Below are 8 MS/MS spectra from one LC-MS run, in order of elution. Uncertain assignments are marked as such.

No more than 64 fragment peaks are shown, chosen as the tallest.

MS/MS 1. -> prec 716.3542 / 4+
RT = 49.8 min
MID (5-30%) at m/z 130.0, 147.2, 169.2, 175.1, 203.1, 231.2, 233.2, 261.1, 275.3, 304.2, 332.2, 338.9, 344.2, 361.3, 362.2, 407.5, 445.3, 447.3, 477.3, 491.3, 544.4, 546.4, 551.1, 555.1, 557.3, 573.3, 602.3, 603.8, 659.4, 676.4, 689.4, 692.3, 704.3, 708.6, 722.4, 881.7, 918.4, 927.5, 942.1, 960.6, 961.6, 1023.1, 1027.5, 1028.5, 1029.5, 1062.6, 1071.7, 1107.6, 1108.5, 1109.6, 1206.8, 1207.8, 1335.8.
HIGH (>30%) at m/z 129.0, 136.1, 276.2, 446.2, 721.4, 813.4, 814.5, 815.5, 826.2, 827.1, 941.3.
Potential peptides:
* FKPAYNPYTEPSMEVFSYHQGLKK isolated at M+1, good
Formula: C134H193N31O37S | Calculated mass: 2860.3894 Da | Explained intensity: 42% | Precursor neutral mass: 2861.388 Da (M+1 peak)
Fragment annotation: Y immonium 136.1 | y1 147.2 | y2 275.3 | b2 276.2 | b5²⁺ 304.2 | b6²⁺ 361.3 | y4 445.3 | b8²⁺ 491.3 | y14³⁺ 551.1 | y5 573.3 | y10²⁺ 603.8 | b12-H2O²⁺ 689.4 | b6-NH3 704.3 | b6 721.4 | b6 13C 722.4 | y14²⁺ 826.2 | y16²⁺ 941.3 | y8 960.6 | y8 13C 961.6 | y9 1107.6 | y9 13C 1108.5 | y10 1206.8 | y10 13C 1207.8 | y11 1335.8

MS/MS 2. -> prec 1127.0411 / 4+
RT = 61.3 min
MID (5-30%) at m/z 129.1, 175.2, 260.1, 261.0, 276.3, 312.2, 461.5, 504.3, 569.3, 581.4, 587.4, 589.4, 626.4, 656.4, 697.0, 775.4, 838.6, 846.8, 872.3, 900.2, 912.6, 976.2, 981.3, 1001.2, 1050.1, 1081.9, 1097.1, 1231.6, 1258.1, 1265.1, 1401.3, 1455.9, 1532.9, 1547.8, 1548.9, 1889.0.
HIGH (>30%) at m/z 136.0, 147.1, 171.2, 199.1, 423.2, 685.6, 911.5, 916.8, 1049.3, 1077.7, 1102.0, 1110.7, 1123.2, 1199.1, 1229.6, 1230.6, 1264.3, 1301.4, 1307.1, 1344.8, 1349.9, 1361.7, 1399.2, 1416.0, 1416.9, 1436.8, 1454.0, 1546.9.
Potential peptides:
* VVIFQQEQENKIQSHSRGEYNVYSTFQSHEPEFDYLK isolated at M+1, tentative
* VVIFQQEQENKIQSHSRGEYNVYSTFQ(deam)SHEPEFDYLK, speculative
* VVIFQQEQEN(deam)KIQSHSRGEYNVYSTFQSHEPEFDYLK, speculative
Precursor neutral mass: 4504.135 Da (M+1 peak)
Fragment annotation for the first candidate: y1-H2O 129.1 | Y immonium 136.0 | y1 147.1 | a2 171.2 | b2 199.1 | y2 260.1 | b3 312.2 | y3 423.2 | b5-H2O 569.3 | b5 587.4 | y9²⁺ 589.4 | y5 685.6 | y11²⁺ 697.0 | b22³⁺ 872.3 | y7 911.5 | y7 13C 912.6 | y27³⁺ 1097.1 | b19-H2O²⁺ 1110.7 | b21²⁺ 1258.1 | y10 or y31³⁺ 1264.3 | b34³⁺ 1361.7 | b35³⁺ 1416.0

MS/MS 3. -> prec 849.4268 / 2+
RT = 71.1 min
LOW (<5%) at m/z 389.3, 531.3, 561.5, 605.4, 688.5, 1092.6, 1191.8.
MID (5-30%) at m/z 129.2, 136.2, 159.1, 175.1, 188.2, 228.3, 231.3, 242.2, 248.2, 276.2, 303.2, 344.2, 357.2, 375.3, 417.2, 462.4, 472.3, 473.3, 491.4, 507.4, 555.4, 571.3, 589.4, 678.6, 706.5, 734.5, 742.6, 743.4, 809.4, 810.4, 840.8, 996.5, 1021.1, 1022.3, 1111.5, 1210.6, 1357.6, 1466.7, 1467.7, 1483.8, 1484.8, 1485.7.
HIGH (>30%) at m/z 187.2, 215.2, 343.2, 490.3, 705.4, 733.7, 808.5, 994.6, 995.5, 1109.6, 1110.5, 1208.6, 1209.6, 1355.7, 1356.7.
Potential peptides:
* TIQFVDWCPTGFKVG, good
Precursor neutral mass: 1696.839 Da
Fragment annotation: W immonium 159.1 | y2 175.1 | a2 187.2 | b2 215.2 | y3 303.2 | b3 343.2 | a4 462.4 | b4-H2O 472.3 | b4 490.3 | b4 13C 491.4 | y5 507.4 | y10²⁺ 555.4 | a5 561.5 | b5-H2O 571.3 | b5 589.4 | y12²⁺ 678.6 | y7-NH3 688.5 | y7 705.4 | y7 13C 706.5 | y13²⁺ 742.6 | y8 808.5 | y8 13C 809.4 | y9 994.6 | y9 13C 995.5 | y10-NH3 1092.6 | y10 1109.6 | y10 13C 1110.5 | y11 1208.6 | y11 13C 1209.6 | y12 1355.7 | y12 13C 1356.7 | y13-NH3 1466.7 | y13-NH3 13C 1467.7 | y13 1483.8 | y13 13C 1484.8

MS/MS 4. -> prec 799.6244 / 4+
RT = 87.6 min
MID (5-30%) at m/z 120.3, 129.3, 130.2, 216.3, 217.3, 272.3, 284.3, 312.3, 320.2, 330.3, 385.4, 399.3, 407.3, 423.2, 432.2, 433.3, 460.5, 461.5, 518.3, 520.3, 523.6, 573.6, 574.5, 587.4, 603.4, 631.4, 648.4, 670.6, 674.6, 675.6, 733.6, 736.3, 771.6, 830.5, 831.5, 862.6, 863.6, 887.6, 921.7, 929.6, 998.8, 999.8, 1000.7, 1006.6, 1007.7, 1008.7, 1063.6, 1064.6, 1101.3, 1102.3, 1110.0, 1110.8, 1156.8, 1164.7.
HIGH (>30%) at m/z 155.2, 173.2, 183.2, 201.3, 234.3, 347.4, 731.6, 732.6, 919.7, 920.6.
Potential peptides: unknown
Precursor neutral mass: 3194.468 Da

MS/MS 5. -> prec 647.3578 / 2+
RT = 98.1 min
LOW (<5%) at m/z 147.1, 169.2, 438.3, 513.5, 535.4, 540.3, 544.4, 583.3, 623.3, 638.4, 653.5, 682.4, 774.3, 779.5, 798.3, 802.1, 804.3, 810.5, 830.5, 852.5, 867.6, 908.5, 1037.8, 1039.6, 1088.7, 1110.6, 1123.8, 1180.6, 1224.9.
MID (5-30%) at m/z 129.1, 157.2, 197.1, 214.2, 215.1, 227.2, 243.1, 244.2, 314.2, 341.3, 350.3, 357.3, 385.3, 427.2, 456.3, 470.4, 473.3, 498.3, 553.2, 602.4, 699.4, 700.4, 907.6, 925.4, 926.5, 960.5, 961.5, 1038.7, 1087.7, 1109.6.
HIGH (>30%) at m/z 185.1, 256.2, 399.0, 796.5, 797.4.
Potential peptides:
* LAALEPPETQPK, firm
Formula: C58H96N14O19 | Calculated mass: 1292.6976 Da | Explained intensity: 73% | Precursor neutral mass: 1292.701 Da | Specificity: one end was not made by the enzyme
Fragment annotation: y1-H2O 129.1 | y1 147.1 | a2 157.2 | b2 185.1 | y2-NH3 227.2 | y2 244.2 | b3 256.2 | a4 341.3 | y6²⁺ 350.3 | y7²⁺ 399.0 | y4-NH3 456.3 | a5 470.4 | y4 473.3 | b5 498.3 | y5 602.4 | p-H2O²⁺ 638.4 | y6-NH3 682.4 | y6 699.4 | y6 13C 700.4 | y7-NH3 779.5 | y7 796.5 | y7 13C 797.4 | y8-H2O 907.6 | y8 925.4 | y8 13C 926.5 | y9 1038.7 | y9 13C 1039.6 | y10 1109.6 | y10 13C 1110.6 | y11 1180.6

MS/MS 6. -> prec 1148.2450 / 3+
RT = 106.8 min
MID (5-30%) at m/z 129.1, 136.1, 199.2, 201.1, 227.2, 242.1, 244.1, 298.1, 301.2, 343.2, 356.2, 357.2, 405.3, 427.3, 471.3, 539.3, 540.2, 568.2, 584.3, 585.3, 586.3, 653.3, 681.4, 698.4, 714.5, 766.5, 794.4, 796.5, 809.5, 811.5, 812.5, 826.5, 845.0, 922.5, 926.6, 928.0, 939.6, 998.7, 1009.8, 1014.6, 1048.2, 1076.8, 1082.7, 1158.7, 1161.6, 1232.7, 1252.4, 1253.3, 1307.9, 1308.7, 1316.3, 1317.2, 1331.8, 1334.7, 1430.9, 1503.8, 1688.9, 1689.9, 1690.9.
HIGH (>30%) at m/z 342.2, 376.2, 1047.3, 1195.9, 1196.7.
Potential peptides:
* LLDLENIQIPEAPPPIPKEPSSYDFVYHYG isolated at M+1, good
Formula: C162H237N35O48 | Calculated mass: 3440.7180 Da | Explained intensity: 51% | Precursor neutral mass: 3441.713 Da (M+1 peak)
Fragment annotation: Y immonium 136.1 | a2 199.2 | b2 227.2 | b3 342.2 | y3 376.2 | a4 427.3 | y4 539.3 | y4 13C 540.2 | b5 584.3 | b6-NH3 681.4 | b6 698.4 | b7-NH3 794.4 | y13²⁺ 796.5 | b7 811.5 | b7 13C 812.5 | y14²⁺ 845.0 | b8-NH3 922.5 | b8 939.6 | y17²⁺ 998.7 | y18²⁺ 1047.3 | y19²⁺ 1082.7 | y21²⁺ 1195.9 | y22²⁺ 1252.4 | y23²⁺ 1316.3 | b12-H2O 1331.8 | y11 1334.7 | y14 1688.9

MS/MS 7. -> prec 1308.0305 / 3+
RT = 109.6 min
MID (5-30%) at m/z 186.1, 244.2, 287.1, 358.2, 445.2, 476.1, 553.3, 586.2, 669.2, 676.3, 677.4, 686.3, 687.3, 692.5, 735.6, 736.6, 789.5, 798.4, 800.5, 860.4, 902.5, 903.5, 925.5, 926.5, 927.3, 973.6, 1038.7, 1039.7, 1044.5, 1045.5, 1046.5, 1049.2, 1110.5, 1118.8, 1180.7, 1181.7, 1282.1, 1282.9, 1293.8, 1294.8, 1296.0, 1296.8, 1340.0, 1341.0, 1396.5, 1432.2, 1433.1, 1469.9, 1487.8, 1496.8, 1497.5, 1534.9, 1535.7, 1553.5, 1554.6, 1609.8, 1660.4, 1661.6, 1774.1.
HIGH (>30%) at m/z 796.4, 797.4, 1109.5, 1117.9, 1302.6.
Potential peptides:
* DGNASGTTLLEALDCILPPTRPTDKPLRLPLQDVYK isolated at M+1, speculative
* DGNASGTTLLEALDCILPPTRPTDKPLRLPLQ[+0.9840]DVYK, speculative
Precursor neutral mass: 3921.070 Da (M+1 peak)
Fragment annotation for the first candidate: b3 287.1 | b4 358.2 | b5 445.2 | b7-NH3 586.2 | a8 676.3 | b8-H2O 686.3 | b8-NH3 687.3 | y12²⁺ 735.6 | b9-NH3 800.5 | a10 902.5 | b22-H2O²⁺ 1109.5 | y19²⁺ 1117.9 | y23²⁺ 1340.0 | y24²⁺ 1396.5 | y25²⁺ 1432.2 | y12 1469.9 | y26²⁺ 1496.8 | y28²⁺ 1609.8 | y29²⁺ 1660.4

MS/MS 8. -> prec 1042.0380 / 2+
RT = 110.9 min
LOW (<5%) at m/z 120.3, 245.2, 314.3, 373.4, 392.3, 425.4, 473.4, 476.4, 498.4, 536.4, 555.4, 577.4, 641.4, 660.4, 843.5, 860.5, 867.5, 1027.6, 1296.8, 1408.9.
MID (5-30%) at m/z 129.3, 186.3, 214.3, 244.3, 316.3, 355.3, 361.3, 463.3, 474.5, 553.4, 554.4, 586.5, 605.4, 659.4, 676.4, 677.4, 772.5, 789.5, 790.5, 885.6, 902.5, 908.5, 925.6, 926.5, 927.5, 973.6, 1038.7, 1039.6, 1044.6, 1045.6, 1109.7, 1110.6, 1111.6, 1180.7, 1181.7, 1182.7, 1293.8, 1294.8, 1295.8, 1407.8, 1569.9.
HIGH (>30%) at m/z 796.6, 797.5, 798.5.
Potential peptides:
* NVFDEAILAALEPPETQ(deam)PK, good
Formula: C94H147N21O32 | Calculated mass: 2082.0521 Da | Explained intensity: 73% | Precursor neutral mass: 2082.061 Da
Fragment annotation: F immonium 120.3 | y1-H2O 129.3 | a2 186.3 | b2 214.3 | y2 244.3 | y3-H2O 355.3 | b3 361.3 | y3 373.4 | y4 474.5 | b4 476.4 | a5 577.4 | y5-NH3 586.5 | b5 605.4 | b6-NH3 659.4 | b6-NH3 13C 660.4 | b6 676.4 | b6 13C 677.4 | b7-NH3 772.5 | b7 789.5 | b7 13C 790.5 | y7 797.5 | y7 13C 798.5 | b8-NH3 885.6 | b8 902.5 | y8-H2O 908.5 | y8 926.5 | y8 13C 927.5 | b9 973.6 | b10-NH3 1027.6 | y9 1039.6 | b10 1044.6 | y10 1110.6 | y10 13C 1111.6 | y11 1181.7 | y11 13C 1182.7 | y12 1294.8 | y12 13C 1295.8 | y13 1407.8 | y13 13C 1408.9

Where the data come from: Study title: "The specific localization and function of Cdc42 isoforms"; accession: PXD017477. Sample source (organism): Homo sapiens. The study asks whether the two splice isoforms of CDC42, the ubiquitous (CDC42u) and the brain isoform (CDC42b), bind different partners. GFP-tagged constitutively active forms of each isoform, and a GFP-only control, were expressed in HEK cells and pulled down with GFP-Trap beads. Co-precipitated proteins were identified by LC-MS/MS with 4 replicates per condition. Cleaved with trypsin. Acquisition: HCD on Orbitrap Fusion. Low-resolution MS/MS; allow 0.5 m/z on fragment masses.